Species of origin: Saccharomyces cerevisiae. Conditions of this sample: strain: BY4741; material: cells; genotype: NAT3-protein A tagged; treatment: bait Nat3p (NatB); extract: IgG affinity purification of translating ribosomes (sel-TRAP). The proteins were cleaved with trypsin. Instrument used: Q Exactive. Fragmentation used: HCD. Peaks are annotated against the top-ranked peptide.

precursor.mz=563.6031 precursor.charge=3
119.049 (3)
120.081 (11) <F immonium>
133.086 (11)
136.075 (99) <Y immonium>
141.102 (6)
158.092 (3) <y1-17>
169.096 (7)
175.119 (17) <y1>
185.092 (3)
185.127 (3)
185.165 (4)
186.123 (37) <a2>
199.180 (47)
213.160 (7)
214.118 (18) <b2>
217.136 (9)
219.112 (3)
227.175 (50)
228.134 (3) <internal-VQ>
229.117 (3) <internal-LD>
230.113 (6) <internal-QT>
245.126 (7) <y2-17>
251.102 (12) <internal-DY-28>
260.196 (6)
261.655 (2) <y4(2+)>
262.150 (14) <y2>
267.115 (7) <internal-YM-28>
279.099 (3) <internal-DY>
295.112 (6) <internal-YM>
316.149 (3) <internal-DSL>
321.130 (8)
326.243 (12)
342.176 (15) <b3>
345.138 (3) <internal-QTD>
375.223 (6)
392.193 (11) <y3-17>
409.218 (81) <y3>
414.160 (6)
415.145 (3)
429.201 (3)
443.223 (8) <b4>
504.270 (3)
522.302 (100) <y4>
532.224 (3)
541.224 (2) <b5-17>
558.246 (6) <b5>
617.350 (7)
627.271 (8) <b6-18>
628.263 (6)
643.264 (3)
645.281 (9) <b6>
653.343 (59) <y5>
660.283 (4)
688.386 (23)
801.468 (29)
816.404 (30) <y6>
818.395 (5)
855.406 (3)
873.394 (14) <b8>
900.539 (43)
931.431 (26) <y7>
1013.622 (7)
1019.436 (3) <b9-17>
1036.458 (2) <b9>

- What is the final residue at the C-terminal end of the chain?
  Residue: arginine (R).

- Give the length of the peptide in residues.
  Residue count: 14.

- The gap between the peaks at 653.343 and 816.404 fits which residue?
  Measured gap 163.061 versus residue mass 163.063: a match to tyrosine (Y).

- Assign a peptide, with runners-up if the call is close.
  {"NVQTDSLDYMIFSR": "secure, 99%"}
Probable second peptide in the scan: ILVLALEDLK, charge 2, m/z 563.86; its peaks: 227.175 -> b2, 260.196 -> y2, 326.243 -> b3, 375.223 -> y3, 617.350 -> y5, 688.386 -> y6, 801.468 -> y7, 900.539 -> y8, 1013.622 -> y9